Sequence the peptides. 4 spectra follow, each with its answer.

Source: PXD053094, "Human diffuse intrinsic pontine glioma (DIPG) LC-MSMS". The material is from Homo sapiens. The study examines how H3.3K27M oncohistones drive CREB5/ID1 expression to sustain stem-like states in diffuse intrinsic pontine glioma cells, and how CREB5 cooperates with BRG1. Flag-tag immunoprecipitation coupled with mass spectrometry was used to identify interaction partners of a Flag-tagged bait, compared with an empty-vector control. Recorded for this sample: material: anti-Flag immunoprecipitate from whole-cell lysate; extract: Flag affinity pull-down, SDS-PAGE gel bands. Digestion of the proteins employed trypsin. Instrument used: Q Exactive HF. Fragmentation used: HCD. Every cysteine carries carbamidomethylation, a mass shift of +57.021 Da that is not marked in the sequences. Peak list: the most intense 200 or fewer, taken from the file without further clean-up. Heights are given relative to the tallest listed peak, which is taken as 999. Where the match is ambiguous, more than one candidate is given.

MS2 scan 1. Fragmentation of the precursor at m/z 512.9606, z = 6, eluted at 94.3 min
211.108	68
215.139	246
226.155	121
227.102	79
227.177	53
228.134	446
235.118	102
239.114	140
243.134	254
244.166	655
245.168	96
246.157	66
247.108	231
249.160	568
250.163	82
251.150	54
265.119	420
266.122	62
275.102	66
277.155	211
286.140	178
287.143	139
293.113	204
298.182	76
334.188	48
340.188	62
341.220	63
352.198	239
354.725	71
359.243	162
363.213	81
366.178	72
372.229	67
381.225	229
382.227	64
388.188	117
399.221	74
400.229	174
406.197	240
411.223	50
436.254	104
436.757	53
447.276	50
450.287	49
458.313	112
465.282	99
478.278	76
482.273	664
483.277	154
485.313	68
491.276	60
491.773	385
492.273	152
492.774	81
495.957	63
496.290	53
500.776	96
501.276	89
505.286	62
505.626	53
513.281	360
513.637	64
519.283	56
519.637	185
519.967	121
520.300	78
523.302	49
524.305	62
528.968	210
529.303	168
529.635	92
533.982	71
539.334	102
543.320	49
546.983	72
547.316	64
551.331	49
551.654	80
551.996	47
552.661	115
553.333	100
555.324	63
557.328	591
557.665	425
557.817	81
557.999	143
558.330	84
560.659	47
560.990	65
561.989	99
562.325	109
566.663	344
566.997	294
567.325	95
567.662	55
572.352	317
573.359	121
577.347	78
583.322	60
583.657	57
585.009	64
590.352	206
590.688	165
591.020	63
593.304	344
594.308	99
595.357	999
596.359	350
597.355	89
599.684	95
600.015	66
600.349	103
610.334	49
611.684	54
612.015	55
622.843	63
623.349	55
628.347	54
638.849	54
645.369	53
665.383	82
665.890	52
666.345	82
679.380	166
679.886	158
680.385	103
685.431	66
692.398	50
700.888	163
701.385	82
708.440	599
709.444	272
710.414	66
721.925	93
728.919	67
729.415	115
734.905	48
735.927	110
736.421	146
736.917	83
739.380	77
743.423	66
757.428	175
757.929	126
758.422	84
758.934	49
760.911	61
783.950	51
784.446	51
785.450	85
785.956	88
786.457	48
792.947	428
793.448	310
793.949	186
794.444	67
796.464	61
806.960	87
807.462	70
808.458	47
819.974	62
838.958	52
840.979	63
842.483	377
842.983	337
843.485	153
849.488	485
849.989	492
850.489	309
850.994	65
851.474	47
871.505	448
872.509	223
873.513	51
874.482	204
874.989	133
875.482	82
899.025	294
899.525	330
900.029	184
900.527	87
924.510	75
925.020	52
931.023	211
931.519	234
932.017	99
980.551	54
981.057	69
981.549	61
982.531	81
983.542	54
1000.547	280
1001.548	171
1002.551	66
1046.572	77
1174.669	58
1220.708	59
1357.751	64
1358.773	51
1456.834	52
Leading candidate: VQIHDTRPVKPELALVYIEYLLTHPK
Confidence in the match: 99%
Other contenders: nothing close
PTMs: none; Molecular formula: C144H230N36O38; Matched intensity: 63%; Protein's organism: Homo sapiens
Peak annotations: 211.108: b2-NH3, 215.139: int(LT), 226.155: y2-H2O, 227.102: int(PE), 227.177: int(LL), 228.134: b2, 235.118: int(HP), 239.114: int(TH), 243.134: int(EL), 244.166: y2, 245.168: y2 iso1, 249.160: int(YI-CO), 250.163: int(YI-CO) iso1, 251.150: int(IH), 265.119: int(EY-CO), 266.122: int(EY-CO) iso1, 275.102: int(EY-H2O), 277.155: int(YI), 293.113: int(EY), 298.182: y5++, 334.188: y8+++, 340.188: int(PEL), 341.220: b3, 352.198: int(LTH), 354.725: y6++, 363.213: y3-H2O, 366.178: int(IHD), 381.225: y3, 382.227: y3 iso1, 388.188: int(YIE-H2O), 406.197: int(YIE), 411.223: int(PELA), 436.254: y7++, 436.757: y7++ iso1, 465.282: int(LLTH), 478.278: b4, 482.273: y4, 483.277: y4 iso1, 491.773: y8-H2O++, 492.273: y8-H2O++ iso1, 492.774: y8-H2O++ iso2, 500.776: y8++, 501.276: y8++ iso1, 505.286: b13+++, 519.283: int(IEYL), 524.305: int(PELAL), 528.968: b14+++, 529.303: b14+++ iso1, 529.635: b14+++ iso2, 566.663: b15+++, 566.997: b15+++ iso1, 577.347: y5-H2O, 593.304: b5, 594.308: b5 iso1, 595.357: y5, 596.359: y5 iso1, 599.684: b16+++, 600.015: b16+++ iso1, 600.349: b16+++ iso2, 638.849: y10++, 679.380: y11-H2O++, 679.886: y11-H2O++ iso1, 680.385: y11-H2O++ iso2, 700.888: b12++, 701.385: b12++ iso1, 708.440: y6, 709.444: y6 iso1, 735.927: y12-H2O++, 736.421: y12-NH3++, 736.917: y12-NH3++ iso1, 757.428: b13++, 757.929: b13++ iso1, 783.950: b14-H2O++, 784.446: b14-H2O++ iso1, 792.947: b14++, 793.448: b14++ iso1, 793.949: b14++ iso2, 840.979: b15-NH3++, 849.488: b15++, 849.989: b15++ iso1, 850.489: b15++ iso2, 850.994: b15++ iso3, 871.505: y7, 872.509: y7 iso1, 873.513: y7 iso2, 899.025: b16++, 899.525: b16++ iso1, 900.029: b16++ iso2, 900.527: b16++ iso3, 980.551: b17++, 981.057: b17++ iso1, 982.531: y8-H2O, 983.542: y8-H2O iso1, 1000.547: y8, 1001.548: y8 iso1, 1002.551: y8 iso2, 1046.572: b9, 1174.669: b10, 1357.751: y11-H2O

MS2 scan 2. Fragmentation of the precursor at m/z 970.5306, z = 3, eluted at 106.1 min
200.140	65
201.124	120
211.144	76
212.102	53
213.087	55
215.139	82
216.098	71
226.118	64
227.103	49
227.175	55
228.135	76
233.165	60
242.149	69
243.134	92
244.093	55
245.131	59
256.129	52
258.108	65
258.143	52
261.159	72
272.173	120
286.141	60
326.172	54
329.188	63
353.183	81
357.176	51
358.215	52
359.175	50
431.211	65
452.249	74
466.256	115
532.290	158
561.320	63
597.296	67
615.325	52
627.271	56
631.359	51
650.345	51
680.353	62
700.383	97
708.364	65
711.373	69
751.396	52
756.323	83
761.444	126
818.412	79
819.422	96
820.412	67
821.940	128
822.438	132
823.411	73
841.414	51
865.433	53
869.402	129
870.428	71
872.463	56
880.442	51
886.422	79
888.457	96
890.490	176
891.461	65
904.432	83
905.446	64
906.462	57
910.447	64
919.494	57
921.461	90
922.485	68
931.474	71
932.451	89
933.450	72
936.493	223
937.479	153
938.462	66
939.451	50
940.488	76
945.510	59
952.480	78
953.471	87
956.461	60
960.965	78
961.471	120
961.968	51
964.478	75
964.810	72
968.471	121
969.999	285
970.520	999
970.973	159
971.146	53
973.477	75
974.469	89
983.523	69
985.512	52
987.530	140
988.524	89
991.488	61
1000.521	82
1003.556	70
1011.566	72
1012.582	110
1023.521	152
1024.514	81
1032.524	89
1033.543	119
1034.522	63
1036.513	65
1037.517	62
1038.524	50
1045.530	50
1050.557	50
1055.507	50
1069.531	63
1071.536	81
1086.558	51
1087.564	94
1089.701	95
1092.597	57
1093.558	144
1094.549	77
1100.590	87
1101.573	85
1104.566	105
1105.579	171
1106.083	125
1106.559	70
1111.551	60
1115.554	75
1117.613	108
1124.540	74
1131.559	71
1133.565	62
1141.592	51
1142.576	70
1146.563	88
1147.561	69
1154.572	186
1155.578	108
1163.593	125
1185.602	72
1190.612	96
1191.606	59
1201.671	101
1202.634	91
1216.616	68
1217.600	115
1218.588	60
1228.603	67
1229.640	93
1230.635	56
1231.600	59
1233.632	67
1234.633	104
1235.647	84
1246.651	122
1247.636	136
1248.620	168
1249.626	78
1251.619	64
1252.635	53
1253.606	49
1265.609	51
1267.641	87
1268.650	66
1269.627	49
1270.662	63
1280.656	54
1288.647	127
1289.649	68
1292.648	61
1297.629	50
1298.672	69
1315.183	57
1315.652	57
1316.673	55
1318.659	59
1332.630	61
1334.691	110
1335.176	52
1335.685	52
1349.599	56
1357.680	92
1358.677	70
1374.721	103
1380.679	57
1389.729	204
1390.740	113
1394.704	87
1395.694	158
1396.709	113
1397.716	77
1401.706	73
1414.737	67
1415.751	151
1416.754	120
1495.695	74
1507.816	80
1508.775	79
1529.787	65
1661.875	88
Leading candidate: IKETLDPIDEVAALIAATIHDVDHPGR
Confidence in the match: 90%
Other contenders: nothing close
PTMs: none; Molecular formula: C128H209N35O42; Matched intensity: 18%; Protein's organism: Homo sapiens
Peak annotations: 329.188: y3, 466.256: y4, 680.353: y6, 700.383: b6, 932.451: y8, 933.450: y8 iso1, 970.520: prec+++, 991.488: y19-H2O++, 1000.521: y19++, 1045.530: y9, 1105.579: y21++, 1106.083: y21++ iso1, 1146.563: y10, 1147.561: y10 iso1, 1154.572: b10, 1155.578: b10 iso1, 1217.600: y11, 1288.647: y12, 1289.649: y12 iso1, 1334.691: y25++, 1389.729: y26-H2O++, 1401.706: y13

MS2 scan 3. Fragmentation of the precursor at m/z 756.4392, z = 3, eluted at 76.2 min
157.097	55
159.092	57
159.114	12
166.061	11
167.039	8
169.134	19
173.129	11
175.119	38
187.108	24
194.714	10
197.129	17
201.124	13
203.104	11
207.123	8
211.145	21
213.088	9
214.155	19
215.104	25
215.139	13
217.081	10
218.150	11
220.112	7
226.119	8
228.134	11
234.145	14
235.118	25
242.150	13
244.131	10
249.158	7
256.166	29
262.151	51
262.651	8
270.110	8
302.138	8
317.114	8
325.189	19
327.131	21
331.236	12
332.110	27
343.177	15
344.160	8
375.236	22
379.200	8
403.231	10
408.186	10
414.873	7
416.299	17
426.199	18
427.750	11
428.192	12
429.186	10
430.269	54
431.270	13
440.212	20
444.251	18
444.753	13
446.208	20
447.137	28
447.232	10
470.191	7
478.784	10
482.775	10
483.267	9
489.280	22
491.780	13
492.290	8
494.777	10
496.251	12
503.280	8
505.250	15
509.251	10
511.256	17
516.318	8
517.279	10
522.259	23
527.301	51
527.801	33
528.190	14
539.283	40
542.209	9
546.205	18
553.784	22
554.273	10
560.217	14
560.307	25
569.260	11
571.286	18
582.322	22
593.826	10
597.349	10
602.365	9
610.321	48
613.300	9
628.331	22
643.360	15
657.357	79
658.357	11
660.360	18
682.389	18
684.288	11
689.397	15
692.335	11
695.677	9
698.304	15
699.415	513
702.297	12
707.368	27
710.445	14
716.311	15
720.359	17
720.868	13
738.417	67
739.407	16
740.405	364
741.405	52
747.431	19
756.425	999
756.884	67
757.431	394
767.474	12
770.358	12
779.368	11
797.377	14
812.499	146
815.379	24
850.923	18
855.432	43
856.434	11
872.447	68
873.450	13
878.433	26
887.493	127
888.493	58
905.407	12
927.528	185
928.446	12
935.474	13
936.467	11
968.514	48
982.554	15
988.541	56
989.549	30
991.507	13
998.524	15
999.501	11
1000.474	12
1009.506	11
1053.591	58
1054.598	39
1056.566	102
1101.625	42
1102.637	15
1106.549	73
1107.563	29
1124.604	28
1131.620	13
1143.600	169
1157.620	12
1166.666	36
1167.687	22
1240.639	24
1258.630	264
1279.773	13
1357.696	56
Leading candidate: RPLMVLGSQALLTPTSADKLR
Confidence in the match: 90%
Other contenders: nothing close
PTMs: none; Molecular formula: C99H175N29O29S; Matched intensity: 13%; Protein's organism: Homo sapiens
Peak annotations: 175.119: y1, 375.236: b7-H2O++, 416.299: y3, 427.750: b8++, 444.251: y8++, 444.753: y8++ iso1, 482.775: b9-H2O++, 483.267: b9-NH3++, 491.780: b9++, 494.777: y9++, 527.301: b10++, 527.801: b10++ iso1, 597.349: b5, 602.365: y5, 682.389: b13-NH3++, 689.397: y6, 710.445: b6, 767.474: b7, 887.493: y8, 888.493: y8 iso1, 982.554: b9, 988.541: y9, 989.549: y9 iso1, 1053.591: b10, 1054.598: b10 iso1, 1101.625: y10, 1102.637: y10 iso1, 1166.666: b11, 1279.773: b12

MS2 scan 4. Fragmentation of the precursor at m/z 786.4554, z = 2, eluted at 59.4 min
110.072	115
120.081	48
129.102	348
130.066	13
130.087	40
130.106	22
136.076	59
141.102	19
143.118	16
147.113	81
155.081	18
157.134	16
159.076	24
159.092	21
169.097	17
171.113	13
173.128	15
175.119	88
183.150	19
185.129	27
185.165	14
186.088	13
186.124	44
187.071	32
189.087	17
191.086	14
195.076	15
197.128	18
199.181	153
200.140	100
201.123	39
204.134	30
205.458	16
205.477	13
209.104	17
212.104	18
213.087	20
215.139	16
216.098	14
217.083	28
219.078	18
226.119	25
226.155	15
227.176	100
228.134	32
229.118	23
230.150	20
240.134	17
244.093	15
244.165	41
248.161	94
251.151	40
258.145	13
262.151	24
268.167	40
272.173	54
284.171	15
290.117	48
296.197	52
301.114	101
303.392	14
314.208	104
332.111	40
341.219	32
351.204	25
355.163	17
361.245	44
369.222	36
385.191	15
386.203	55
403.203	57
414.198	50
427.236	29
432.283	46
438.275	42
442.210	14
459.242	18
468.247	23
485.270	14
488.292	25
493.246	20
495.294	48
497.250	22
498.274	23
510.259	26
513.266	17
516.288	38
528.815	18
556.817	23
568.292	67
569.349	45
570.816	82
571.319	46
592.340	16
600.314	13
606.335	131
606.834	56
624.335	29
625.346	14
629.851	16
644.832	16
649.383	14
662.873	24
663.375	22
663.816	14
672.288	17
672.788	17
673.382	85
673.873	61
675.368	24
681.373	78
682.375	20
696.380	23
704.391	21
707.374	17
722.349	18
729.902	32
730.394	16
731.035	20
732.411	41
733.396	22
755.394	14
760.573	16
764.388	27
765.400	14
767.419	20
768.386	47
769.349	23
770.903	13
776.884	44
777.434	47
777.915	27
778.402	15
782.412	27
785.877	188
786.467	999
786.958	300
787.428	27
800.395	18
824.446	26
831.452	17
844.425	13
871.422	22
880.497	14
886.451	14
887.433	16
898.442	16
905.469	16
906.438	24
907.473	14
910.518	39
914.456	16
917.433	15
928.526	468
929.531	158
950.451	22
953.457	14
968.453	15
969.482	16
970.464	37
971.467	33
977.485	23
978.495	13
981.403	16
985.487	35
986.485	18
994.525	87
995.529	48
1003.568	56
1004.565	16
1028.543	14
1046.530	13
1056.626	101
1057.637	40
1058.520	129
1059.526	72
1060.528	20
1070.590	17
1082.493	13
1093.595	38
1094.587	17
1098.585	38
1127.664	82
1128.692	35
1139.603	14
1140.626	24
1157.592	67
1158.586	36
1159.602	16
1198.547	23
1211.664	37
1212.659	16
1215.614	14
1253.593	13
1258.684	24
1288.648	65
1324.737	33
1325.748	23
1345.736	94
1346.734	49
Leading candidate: LLSMAKPVYHAITK
Confidence in the match: 99%
Other contenders: nothing close
PTMs: none; Molecular formula: C73H122N18O18S; Matched intensity: 41%; Protein's organism: Homo sapiens
Peak annotations: 110.072: Imm-H, 129.102: y1-H2O, 130.087: y1-NH3, 130.106: y1-H2O iso1, 136.076: Imm-Y, 147.113: y1, 157.134: int(AI-CO), 173.128: int(LS-CO), 185.129: int(AI), 191.086: int(SM-CO), 197.128: int(PV), 199.181: a2, 200.140: int(AK), 201.123: int(LS), 209.104: int(HA), 215.139: int(IT), 219.078: int(SM), 226.155: int(KP), 227.176: b2, 230.150: y2-H2O, 248.161: y2, 290.117: int(SMA), 296.197: b3-H2O, 314.208: b3, 361.245: y3, 403.203: int(LSMA), 427.236: b4-H2O, 432.283: y4, 488.292: a5, 497.250: int(PVYH), 498.274: b5-H2O, 516.288: b5, 528.815: y9++, 568.292: int(PVYHA), 570.816: b10++, 571.319: b10++ iso1, 606.335: b11++, 606.834: b11++ iso1, 629.851: y11++, 662.873: b12++, 663.375: b12++ iso1, 681.373: int(PVYHAI), 682.375: int(PVYHAI) iso1, 704.391: b13-H2O++, 732.411: y6, 910.518: y8-H2O, 928.526: y8, 929.531: y8 iso1, 1003.568: b9, 1004.565: b9 iso1, 1056.626: y9, 1057.637: y9 iso1, 1127.664: y10, 1140.626: b10, 1211.664: b11, 1212.659: b11 iso1, 1324.737: b12, 1325.748: b12 iso1, 1345.736: y12, 1346.734: y12 iso1